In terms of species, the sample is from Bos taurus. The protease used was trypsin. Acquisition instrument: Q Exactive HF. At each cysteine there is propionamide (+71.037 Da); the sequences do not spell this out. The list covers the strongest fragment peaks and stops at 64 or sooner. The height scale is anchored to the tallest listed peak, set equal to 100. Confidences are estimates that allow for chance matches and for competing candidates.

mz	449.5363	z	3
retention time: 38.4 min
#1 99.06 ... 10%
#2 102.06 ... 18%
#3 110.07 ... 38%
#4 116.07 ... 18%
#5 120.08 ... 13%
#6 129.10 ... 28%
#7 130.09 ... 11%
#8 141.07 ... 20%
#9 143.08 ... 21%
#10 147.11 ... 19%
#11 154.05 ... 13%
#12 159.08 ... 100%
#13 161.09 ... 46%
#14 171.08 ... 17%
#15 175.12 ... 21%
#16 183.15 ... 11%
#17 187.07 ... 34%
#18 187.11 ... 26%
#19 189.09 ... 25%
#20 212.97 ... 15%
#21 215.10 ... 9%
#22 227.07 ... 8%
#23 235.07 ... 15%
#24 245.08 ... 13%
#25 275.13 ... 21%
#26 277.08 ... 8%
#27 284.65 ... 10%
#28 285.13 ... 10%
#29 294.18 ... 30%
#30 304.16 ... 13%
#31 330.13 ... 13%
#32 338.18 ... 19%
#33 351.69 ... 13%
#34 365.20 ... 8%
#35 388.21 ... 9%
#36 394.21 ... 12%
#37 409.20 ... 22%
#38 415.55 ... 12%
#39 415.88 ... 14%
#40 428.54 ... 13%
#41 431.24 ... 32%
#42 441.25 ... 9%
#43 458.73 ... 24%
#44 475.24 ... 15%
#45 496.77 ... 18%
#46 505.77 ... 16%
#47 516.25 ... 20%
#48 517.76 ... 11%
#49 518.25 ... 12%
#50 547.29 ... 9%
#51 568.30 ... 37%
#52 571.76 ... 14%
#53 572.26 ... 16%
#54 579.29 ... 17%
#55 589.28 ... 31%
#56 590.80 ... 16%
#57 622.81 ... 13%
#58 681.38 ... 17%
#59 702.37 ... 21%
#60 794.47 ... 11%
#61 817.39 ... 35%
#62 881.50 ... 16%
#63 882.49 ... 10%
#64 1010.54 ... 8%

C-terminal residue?
Arginine, R.

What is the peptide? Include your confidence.
DAEDVDLNHYR (confidence 99%)

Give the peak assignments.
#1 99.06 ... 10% none
#2 102.06 ... 18% imm E
#3 110.07 ... 38% imm H
#4 116.07 ... 18% none
#5 120.08 ... 13% none
#6 129.10 ... 28% none
#7 130.09 ... 11% none
#8 141.07 ... 20% none
#9 143.08 ... 21% none
#10 147.11 ... 19% none
#11 154.05 ... 13% none
#12 159.08 ... 100% a2
#13 161.09 ... 46% none
#14 171.08 ... 17% none
#15 175.12 ... 21% y1
#16 183.15 ... 11% none
#17 187.07 ... 34% b2
#18 187.11 ... 26% none
#19 189.09 ... 25% none
#20 212.97 ... 15% none
#21 215.10 ... 9% none
#22 227.07 ... 8% none
#23 235.07 ... 15% none
#24 245.08 ... 13% none
#25 275.13 ... 21% none
#26 277.08 ... 8% none
#27 284.65 ... 10% none
#28 285.13 ... 10% none
#29 294.18 ... 30% none
#30 304.16 ... 13% none
#31 330.13 ... 13% int DVD
#32 338.18 ... 19% y2
#33 351.69 ... 13% y5^2+
#34 365.20 ... 8% none
#35 388.21 ... 9% none
#36 394.21 ... 12% none
#37 409.20 ... 22% y6^2+
#38 415.55 ... 12% none
#39 415.88 ... 14% none
#40 428.54 ... 13% none
#41 431.24 ... 32% none
#42 441.25 ... 9% none
#43 458.73 ... 24% y7^2+
#44 475.24 ... 15% y3
#45 496.77 ... 18% none
#46 505.77 ... 16% none
#47 516.25 ... 20% y8^2+
#48 517.76 ... 11% none
#49 518.25 ... 12% none
#50 547.29 ... 9% none
#51 568.30 ... 37% none
#52 571.76 ... 14% y9-18^2+
#53 572.26 ... 16% y4-17
#54 579.29 ... 17% none
#55 589.28 ... 31% y4
#56 590.80 ... 16% none
#57 622.81 ... 13% none
#58 681.38 ... 17% none
#59 702.37 ... 21% y5
#60 794.47 ... 11% none
#61 817.39 ... 35% y6
#62 881.50 ... 16% none
#63 882.49 ... 10% none
#64 1010.54 ... 8% none
Probable second peptide in the scan: TSM[Oxidation]ESLIHHFK, 3+, precursor 449.22. Ions: y1 147.11, b2 189.09, y2 294.18, y3 431.24, y4 568.30, y5 681.38, y6 794.47, y7 881.50, y8 1010.54